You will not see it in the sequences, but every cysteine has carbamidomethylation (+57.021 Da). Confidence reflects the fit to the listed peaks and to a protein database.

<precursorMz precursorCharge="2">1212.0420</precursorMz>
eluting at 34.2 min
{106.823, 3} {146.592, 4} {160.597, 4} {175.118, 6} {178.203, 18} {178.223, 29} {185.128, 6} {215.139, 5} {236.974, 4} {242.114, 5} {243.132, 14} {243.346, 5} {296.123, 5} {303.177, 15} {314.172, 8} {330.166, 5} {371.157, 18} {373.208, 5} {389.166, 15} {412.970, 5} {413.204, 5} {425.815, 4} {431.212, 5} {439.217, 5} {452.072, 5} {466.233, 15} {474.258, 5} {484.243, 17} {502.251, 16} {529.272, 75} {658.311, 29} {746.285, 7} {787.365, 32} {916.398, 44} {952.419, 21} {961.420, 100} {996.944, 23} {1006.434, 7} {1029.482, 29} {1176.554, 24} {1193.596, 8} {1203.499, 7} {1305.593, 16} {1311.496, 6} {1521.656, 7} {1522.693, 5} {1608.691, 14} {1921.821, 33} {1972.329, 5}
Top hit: LESTARPSESSEEFLEEEPEQ 0.35 / LESTAPRSESSEEFLEEEPEQ 0.05
Two adjacent residues could be the other way round.
Labelled peaks (first sequence):
996.944  y17++
243.132  b2
330.166  b3
431.212  b4
502.251  b5
1921.821  b17
961.420  b17++
413.204  b4-H2O
484.243  b5-H2O
952.419  b17-H2O++
215.139  a2
474.258  a5
1203.499  precursor-NH3++
389.166  internal ESTA

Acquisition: Conditions of this sample: run type: standard; material: synthetic tryptic peptide pool. Fragment spectra were generated by HCD and measured on Orbitrap Fusion ETD. Origin: chemical peptide synthesis.